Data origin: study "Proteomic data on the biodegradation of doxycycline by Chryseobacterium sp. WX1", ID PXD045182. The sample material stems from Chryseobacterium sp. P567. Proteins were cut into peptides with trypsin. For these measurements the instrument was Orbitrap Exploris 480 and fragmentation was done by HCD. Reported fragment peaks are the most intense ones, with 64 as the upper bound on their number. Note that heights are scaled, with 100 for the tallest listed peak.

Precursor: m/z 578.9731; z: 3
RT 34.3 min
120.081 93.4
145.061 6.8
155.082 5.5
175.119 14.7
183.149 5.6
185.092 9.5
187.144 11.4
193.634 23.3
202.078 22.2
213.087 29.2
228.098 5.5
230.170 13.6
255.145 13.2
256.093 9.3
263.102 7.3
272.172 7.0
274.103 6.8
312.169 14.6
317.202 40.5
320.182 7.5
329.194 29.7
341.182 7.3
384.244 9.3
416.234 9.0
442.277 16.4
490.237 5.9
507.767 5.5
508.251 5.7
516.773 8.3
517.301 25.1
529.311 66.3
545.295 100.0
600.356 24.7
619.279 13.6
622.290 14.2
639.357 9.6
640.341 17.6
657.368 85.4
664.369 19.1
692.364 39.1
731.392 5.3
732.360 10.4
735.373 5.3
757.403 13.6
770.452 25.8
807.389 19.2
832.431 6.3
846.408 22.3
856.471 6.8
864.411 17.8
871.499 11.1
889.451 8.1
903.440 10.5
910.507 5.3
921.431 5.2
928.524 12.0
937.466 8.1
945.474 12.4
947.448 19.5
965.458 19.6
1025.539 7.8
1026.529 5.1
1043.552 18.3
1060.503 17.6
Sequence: [+229.1629]-SPMFN[+0.9840]GTIQSLGPR, probability 99%
Formula: C73[13C]4H124N19[15N]O23S | Precursor mass error: +0.1 ppm | Cleavages seen: 12 of 13 | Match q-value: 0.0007 | Precursor neutral mass: 1733.897 Da | Order not fixed by the main ion series: P2-M3
Assigned peaks:
m/z 175.119: y1
m/z 272.172: y2
m/z 329.194: y3
m/z 442.277: y4
m/z 529.311: y5
m/z 657.368: y6
m/z 770.452: y7
m/z 871.499: y8
m/z 928.524: y9
m/z 1043.552: y10
m/z 317.202: b1
m/z 545.295: b3
m/z 692.364: b4
m/z 807.389: b5
m/z 864.411: b6
m/z 965.458: b7
m/z 255.145: y2-NH3
m/z 312.169: y3-NH3
m/z 639.357: y6-H2O
m/z 640.341: y6-NH3
m/z 320.182: y6-H2O 2+
m/z 910.507: y9-H2O
m/z 1025.539: y10-H2O
m/z 1026.529: y10-NH3
m/z 846.408: b6-H2O
m/z 947.448: b7-H2O
m/z 517.301: a3
m/z 664.369: a4
m/z 937.466: a7
m/z 155.082: GP internal
m/z 256.093: N[+0.9840]GT-H2O internal
m/z 263.102: FN[+0.9840] internal
m/z 274.103: N[+0.9840]GT internal
m/z 120.081: F immonium
m/z 230.170: tag ion